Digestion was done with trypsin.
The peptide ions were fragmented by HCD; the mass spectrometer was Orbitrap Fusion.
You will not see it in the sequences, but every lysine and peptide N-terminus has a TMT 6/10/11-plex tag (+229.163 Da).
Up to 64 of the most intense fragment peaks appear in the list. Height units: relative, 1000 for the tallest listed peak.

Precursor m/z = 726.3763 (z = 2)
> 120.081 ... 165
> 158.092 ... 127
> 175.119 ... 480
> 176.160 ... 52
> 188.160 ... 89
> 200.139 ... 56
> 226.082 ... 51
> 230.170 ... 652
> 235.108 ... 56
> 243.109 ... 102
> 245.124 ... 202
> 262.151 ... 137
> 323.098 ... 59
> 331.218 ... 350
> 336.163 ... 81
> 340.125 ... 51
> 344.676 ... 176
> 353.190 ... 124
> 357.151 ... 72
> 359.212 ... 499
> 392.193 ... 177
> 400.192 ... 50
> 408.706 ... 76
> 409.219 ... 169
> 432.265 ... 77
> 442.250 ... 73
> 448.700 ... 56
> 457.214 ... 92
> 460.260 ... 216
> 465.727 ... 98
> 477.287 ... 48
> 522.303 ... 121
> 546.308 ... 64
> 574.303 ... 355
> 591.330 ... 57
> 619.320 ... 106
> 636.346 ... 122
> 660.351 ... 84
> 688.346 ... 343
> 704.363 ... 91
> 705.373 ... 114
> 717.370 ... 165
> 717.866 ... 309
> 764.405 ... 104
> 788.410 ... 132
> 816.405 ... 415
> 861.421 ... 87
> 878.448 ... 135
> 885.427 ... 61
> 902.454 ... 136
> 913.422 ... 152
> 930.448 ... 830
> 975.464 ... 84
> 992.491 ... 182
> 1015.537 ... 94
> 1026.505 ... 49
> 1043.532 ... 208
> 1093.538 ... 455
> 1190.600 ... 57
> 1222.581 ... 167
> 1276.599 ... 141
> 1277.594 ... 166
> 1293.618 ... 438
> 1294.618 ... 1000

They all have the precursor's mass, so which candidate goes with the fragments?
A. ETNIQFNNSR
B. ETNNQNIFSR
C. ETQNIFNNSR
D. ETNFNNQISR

Answer: B
Looking at matched b and y ions, we get 9 for A, 17 for B, 7 for C and 9 for D.

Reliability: confident
Peak identities:
175.12	y1 +R
262.15	y2 +S
409.22	y3 +F
522.30	y4 +I
636.35	y5 +N
764.41	y6 +Q
878.45	y7 +N
992.49	y8 +N
1093.54	y9 +T
359.21	b1 +E
460.26	b2 +T
574.30	b3 +N
688.35	b4 +N
816.41	b5 +Q
930.45	b6 +N
1043.53	b7 +I
1190.60	b8 +F
158.09	y1-NH3
245.12	y2-NH3
392.19	y3-NH3
619.32	y5-NH3
861.42	y7-NH3
975.46	y8-NH3
442.25	b2-H2O
913.42	b6-NH3
1026.51	b7-NH3
331.22	a1
432.27	a2
546.31	a3
660.35	a4
788.41	a5
902.45	a6
1015.54	a7
717.37	precursor-H2O^2+
717.87	precursor-NH3^2+
235.11	internal-FS
243.11	internal-NQ
357.15	internal-NNQ
120.08	F immonium
230.17	intact tag